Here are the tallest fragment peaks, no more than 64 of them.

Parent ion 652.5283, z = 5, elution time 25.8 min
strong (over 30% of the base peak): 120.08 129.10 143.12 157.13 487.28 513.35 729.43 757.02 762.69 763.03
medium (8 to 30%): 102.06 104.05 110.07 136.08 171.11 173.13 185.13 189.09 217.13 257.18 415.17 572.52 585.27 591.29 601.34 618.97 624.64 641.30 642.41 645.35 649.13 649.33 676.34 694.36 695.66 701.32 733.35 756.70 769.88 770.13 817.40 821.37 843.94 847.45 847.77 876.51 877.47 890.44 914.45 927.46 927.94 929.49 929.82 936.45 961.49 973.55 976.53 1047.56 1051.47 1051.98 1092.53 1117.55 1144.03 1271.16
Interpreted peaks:
513.35,y4
257.18,y4++
729.43,y6
973.55,y8
487.28,y8++
694.36,y12++
185.13,b2
1117.55,b9
676.34,b11++
733.35,b12++
817.40,b14++
936.45,b16++
624.64,b16+++
762.69,b20+++
129.10,y1-H2O
927.46,b16-H2O++
927.94,b16-NH3++
157.13,a2
415.17,internal-PMAD
102.06,immonium E
104.05,immonium M
110.07,immonium H
120.08,immonium F
763.03,b20+++ M+1
Putative IDs:
1) ALTFHDRFEPHNPAHTPMADPFSEPLRK (confidence 90%)
PTMs: none; Chemical formula: C147H216N42O41S; Error: +6.8 ppm; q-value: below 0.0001; Measured neutral mass: 3257.605 Da

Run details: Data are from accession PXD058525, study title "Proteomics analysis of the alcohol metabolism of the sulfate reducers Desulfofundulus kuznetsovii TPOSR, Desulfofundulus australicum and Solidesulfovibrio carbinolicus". Conditions of this sample: material: cells; genotype: wild type; treatment: electron donor: methanol; dose: 20 mM; medium: sulfate basal medium with cobalt and vitamin B12; time: mid-exponential phase. Digestion of the proteins employed trypsin. Spectra were acquired by HCD fragmentation; the instrument was Orbitrap Exploris 480.